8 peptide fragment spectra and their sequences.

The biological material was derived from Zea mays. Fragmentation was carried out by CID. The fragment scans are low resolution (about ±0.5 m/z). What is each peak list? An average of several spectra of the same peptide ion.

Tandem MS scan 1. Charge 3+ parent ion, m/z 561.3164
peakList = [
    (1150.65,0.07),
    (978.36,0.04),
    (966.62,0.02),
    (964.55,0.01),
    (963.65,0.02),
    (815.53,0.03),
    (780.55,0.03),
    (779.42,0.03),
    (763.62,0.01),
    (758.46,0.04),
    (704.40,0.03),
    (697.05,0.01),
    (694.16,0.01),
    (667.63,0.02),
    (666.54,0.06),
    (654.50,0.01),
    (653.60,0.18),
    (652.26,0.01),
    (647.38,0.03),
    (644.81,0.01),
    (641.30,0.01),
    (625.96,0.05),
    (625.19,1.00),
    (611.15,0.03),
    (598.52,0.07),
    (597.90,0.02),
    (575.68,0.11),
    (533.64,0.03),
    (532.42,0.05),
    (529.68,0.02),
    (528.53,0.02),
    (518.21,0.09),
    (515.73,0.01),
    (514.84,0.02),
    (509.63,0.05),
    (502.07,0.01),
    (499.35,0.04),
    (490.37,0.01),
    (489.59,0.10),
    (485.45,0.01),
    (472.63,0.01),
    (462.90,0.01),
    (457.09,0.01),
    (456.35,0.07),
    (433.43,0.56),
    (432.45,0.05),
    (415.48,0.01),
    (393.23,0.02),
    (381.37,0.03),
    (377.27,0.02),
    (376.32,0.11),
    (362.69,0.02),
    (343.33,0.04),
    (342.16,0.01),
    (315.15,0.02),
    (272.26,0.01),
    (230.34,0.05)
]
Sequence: (+229.16)-VAVVC(+57.02)GYGDVGK(+229.16) 99%
Modifications: a TMT 6/10/11-plex tag on the N-terminus, carbamidomethylation on C5 and a TMT 6/10/11-plex tag on K12
Explained peaks: 376.32: y1+ | 377.27: y1+ isotope | 433.43: y2+ | 489.59: b7++ | 499.35: b3+ | 518.21: b8++ | 532.42: y3+ | 575.68: b9++ | 598.52: b4+ | 625.19: b10++ | 647.38: y4+ | 653.60: b11++ | 704.40: y5+ | 758.46: b5+ | 815.53: b6+ | 1150.65: b9+

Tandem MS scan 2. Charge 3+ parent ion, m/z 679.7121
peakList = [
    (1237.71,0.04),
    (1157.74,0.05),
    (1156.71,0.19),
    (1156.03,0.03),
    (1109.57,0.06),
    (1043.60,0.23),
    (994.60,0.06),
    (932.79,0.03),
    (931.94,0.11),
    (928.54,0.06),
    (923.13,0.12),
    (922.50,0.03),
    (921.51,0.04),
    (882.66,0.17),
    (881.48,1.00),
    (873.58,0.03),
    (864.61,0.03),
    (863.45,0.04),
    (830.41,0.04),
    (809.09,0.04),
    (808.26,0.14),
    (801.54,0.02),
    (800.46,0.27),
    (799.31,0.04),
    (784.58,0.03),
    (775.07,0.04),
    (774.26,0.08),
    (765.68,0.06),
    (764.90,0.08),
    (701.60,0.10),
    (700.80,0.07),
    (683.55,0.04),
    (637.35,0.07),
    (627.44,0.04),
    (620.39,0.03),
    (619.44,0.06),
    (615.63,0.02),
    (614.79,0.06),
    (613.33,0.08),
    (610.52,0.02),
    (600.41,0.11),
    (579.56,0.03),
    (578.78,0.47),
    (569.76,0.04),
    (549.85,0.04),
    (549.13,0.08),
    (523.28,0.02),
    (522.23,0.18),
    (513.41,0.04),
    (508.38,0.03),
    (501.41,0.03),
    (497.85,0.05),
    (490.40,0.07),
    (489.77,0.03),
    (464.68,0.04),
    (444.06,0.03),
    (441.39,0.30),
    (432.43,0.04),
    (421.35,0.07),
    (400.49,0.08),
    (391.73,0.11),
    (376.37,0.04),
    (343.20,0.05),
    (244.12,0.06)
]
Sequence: (+229.16)-LGTVTVQDLPFFDTVR 99%
Modifications: a TMT 6/10/11-plex tag on the N-terminus
Explained peaks: 343.20: b1+ | 441.39: y7++ | 490.40: y4+ | 497.85: y8++ | 501.41: b3+ | 522.23: b8++ | 578.78: b9++ | 600.41: b4+ | 627.44: b10++ | 637.35: y5+ | 800.46: b6+ | 801.54: b6+ isotope | 863.45: y7-H2O+ | 881.48: y7+ | 923.13: b15-H2O++ | 928.54: b7+ | 931.94: b15++ | 994.60: y8+ | 1043.60: b8+ | 1109.57: y9+ | 1156.71: b9+ | 1157.74: b9+ isotope | 1237.71: y10+

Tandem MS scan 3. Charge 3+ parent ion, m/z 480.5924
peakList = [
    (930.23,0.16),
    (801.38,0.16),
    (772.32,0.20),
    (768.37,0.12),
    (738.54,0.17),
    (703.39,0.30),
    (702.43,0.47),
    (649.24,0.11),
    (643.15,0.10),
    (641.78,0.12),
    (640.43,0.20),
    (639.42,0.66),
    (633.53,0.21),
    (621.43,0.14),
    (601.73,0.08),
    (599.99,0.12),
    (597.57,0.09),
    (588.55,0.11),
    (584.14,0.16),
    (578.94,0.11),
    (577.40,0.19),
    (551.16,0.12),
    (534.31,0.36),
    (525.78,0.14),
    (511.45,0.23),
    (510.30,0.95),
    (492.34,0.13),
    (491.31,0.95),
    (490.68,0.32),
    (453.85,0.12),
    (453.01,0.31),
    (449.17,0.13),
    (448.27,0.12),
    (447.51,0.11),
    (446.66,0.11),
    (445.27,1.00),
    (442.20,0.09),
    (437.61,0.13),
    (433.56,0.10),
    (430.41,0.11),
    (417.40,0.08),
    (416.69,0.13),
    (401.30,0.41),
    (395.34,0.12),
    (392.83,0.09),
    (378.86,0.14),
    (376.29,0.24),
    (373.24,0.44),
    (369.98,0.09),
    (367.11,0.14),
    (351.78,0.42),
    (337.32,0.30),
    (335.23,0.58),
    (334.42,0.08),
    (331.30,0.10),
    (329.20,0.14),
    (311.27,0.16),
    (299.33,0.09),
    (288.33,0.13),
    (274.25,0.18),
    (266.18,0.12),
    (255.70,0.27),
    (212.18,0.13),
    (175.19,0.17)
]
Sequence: (+229.16)-TC(+57.02)PNVEHVVR 99%
Modifications: a TMT 6/10/11-plex tag on the N-terminus and carbamidomethylation on C2
Explained peaks: 175.19: y1+ | 255.70: y4++ | 274.25: y2+ | 331.30: b1+ | 369.98: y6++ | 373.24: y3+ | 401.30: b5++ | 491.31: b2+ | 510.30: y4+ | 511.45: y4+ isotope | 534.31: b7++ | 584.14: b8++ | 633.53: b9++ | 639.42: y5+ | 640.43: y5+ isotope | 702.43: b4+ | 738.54: y6+ | 801.38: b5+

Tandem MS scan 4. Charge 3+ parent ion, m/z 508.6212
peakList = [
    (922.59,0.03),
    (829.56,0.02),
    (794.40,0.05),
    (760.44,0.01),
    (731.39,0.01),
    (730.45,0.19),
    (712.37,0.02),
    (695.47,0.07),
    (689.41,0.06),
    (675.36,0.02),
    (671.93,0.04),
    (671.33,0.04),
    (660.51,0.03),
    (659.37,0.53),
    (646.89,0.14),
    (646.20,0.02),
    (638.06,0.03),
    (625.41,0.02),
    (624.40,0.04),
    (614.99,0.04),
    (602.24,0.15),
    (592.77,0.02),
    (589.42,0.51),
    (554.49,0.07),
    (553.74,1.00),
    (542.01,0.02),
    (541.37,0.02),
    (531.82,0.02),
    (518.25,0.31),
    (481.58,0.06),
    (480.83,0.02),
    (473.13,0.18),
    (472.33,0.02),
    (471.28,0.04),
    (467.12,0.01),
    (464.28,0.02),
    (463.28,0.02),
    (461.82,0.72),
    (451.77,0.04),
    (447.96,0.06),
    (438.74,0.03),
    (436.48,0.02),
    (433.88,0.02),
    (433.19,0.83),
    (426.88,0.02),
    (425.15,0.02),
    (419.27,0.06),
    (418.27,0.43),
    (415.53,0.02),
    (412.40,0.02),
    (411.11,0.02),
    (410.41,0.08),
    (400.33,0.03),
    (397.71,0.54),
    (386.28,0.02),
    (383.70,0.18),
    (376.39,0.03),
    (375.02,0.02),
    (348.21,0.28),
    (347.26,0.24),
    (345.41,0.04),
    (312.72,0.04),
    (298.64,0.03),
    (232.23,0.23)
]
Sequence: (+229.16)-HSGLAVAGLAADGR 99%
Modifications: a TMT 6/10/11-plex tag on the N-terminus
Explained peaks: 232.23: y2+ | 312.72: b4++ | 347.26: y3+ | 348.21: b5++ | 397.71: b6++ | 400.33: y4-H2O+ | 415.53: y9++ | 418.27: y4+ | 419.27: y4+ isotope | 433.19: b7++ | 461.82: b8++ | 471.28: y5-H2O+ | 518.25: b9++ | 553.74: b10++ | 589.42: b11++ | 602.24: y6+ | 624.40: b4+ | 625.41: b4+ isotope | 646.89: b12++ | 659.37: y7+ | 660.51: y7+ isotope | 695.47: b5+ | 730.45: y8+ | 731.39: y8+ isotope | 829.56: y9+ | 922.59: b8+

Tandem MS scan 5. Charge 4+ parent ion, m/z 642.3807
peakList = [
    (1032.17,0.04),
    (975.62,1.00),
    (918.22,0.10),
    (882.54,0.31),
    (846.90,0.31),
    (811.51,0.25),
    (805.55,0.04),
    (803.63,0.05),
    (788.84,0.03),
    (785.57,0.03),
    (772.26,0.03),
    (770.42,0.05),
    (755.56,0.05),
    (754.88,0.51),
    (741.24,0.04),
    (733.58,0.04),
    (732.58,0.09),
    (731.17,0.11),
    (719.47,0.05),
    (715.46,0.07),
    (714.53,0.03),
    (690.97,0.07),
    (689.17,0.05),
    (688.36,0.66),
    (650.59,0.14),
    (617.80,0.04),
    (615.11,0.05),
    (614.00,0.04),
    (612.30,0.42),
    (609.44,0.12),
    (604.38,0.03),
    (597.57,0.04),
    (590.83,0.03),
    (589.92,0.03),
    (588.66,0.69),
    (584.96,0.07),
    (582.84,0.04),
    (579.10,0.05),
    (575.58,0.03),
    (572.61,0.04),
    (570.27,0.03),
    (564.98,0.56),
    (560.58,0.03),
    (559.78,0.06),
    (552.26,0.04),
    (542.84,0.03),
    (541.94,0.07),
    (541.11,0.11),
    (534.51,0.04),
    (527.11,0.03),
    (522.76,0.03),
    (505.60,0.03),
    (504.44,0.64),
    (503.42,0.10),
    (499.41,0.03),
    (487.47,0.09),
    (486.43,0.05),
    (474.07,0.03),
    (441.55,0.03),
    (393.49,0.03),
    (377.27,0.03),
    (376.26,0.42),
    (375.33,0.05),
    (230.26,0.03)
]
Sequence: (+229.16)-ITVPVHELVYGALAAADLQK(+229.16) 99%
Modifications: a TMT 6/10/11-plex tag on the N-terminus and a TMT 6/10/11-plex tag on K20
Explained peaks: 376.26: y1+ | 377.27: y1+ isotope | 486.43: y2-H2O+ | 487.47: y2-NH3+ | 503.42: b7++ | 504.44: y2+ | 505.60: y2+ isotope | 609.44: b9++ | 690.97: b10++ | 714.53: y4-H2O+ | 719.47: b11++ | 732.58: y4+ | 733.58: y4+ isotope | 754.88: b12++ | 785.57: y5-H2O+ | 803.63: y5+ | 811.51: b13++ | 846.90: b14++ | 882.54: b15++ | 918.22: b16++ | 975.62: b17++ | 1032.17: b18++

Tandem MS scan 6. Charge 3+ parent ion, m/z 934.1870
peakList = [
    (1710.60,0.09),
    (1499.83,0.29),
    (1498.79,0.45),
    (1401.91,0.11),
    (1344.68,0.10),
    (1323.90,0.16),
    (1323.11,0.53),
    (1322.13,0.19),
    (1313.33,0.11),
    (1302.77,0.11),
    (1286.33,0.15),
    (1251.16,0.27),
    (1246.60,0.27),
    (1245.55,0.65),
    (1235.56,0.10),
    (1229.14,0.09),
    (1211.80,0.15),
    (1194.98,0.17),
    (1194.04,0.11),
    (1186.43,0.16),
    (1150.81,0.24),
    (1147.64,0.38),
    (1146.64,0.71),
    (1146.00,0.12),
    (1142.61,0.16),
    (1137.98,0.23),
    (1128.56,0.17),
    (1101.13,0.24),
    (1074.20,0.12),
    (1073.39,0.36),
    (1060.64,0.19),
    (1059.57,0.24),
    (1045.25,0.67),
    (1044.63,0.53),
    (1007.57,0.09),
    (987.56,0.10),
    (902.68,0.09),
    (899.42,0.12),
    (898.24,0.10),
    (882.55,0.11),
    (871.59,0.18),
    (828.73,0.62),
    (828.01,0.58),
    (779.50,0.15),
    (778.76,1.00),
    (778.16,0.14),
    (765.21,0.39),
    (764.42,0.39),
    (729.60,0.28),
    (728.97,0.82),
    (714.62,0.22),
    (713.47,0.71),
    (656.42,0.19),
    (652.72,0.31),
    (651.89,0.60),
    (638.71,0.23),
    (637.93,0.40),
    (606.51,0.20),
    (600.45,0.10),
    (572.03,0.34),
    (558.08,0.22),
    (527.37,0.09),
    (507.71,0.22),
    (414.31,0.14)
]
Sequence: (+229.16)-ALLEK(+229.16)EC(+57.02)PGVVSC(+57.02)ADIVALAAR 99%
Modifications: a TMT 6/10/11-plex tag on the N-terminus, a TMT 6/10/11-plex tag on K5, carbamidomethylation on C7 and carbamidomethylation on C13
Explained peaks: 414.31: b2+ | 507.71: b5++ | 527.37: b3+ | 572.03: b6++ | 600.45: y6+ | 651.89: b7++ | 656.42: b4+ | 713.47: y7+ | 714.62: y7+ isotope | 728.97: b9++ | 778.76: b10++ | 828.01: b11++ | 871.59: b12++ | 882.55: y9-NH3+ | 899.42: y9+ | 1044.63: b15++ | 1059.57: y10+ | 1060.64: y10+ isotope | 1073.39: y18++ | 1101.13: b16++ | 1128.56: y19-H2O++ or y11-H2O+ | 1137.98: y19++ | 1142.61: b6+ | 1146.64: y11+ | 1147.64: y11+ isotope | 1150.81: b17++ | 1186.43: b18++ | 1194.04: y20++ | 1245.55: y12+ | 1246.60: y12+ isotope | 1251.16: y21++ | 1302.77: b7+ | 1344.68: y13+ | 1401.91: y14+ | 1498.79: y15+ | 1499.83: y15+ isotope

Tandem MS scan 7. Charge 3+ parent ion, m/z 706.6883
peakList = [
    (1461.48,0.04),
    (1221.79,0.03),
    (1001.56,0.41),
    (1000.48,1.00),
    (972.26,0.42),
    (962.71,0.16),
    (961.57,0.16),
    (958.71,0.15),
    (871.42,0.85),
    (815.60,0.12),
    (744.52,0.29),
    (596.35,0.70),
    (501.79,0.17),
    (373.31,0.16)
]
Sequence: (+229.16)-K(+229.16)ASEEDEGAFGSGGYR 90%
Modifications: a TMT 6/10/11-plex tag on the N-terminus and a TMT 6/10/11-plex tag on K1
Explained peaks: 373.31: b3++ | 596.35: y6+ | 871.42: y9+ | 972.26: b15++ | 1000.48: y10+ | 1001.56: y10+ isotope

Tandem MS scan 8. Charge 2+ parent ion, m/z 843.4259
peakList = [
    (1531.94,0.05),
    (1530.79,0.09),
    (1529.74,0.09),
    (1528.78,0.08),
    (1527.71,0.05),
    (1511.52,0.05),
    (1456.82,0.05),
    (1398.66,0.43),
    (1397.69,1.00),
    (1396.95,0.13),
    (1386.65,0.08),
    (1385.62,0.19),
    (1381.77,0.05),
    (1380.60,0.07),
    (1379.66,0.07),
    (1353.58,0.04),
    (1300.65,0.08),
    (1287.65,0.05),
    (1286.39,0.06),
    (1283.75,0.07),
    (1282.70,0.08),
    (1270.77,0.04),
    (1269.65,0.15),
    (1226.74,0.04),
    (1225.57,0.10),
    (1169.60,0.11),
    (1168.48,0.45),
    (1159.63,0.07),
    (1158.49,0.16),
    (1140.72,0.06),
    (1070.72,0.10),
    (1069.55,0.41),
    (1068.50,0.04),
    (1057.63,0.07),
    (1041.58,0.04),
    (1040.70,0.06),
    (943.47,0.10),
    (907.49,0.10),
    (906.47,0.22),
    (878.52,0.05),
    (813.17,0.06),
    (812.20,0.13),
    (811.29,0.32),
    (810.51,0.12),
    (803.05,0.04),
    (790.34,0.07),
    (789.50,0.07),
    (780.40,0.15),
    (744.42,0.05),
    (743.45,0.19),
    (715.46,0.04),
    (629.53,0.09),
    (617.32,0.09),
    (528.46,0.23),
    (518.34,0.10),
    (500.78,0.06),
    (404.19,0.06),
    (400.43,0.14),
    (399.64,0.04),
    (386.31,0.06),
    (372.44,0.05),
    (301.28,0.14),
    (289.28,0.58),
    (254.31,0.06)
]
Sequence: (+229.16)-AVQTNYYVGGN(+0.98)GGR 99%
Modifications: a TMT 6/10/11-plex tag on the N-terminus and deamidation on N11
Explained peaks: 289.28: y3+ | 301.28: b1+ | 372.44: a2+ | 386.31: y4-H2O+ | 400.43: b2+ | 404.19: y4+ | 518.34: y6+ | 528.46: b3+ | 617.32: y7+ | 629.53: b4+ | 715.46: a5+ | 743.45: b5+ | 744.42: b5+ isotope | 780.40: y8+ | 878.52: a6+ | 906.47: b6+ | 907.49: b6+ isotope | 943.47: y9+ | 1057.63: y10+ | 1069.55: b7+ | 1070.72: b7+ isotope | 1158.49: y11+ | 1159.63: y11+ isotope | 1168.48: b8+ | 1169.60: b8+ isotope | 1225.57: b9+ | 1226.74: b9+ isotope | 1269.65: y12-NH3+ | 1270.77: y12-NH3+ isotope | 1282.70: b10+ | 1283.75: b10+ isotope | 1379.66: b11-H2O+ | 1385.62: y13+ | 1386.65: y13+ isotope | 1397.69: b11+ | 1398.66: b11+ isotope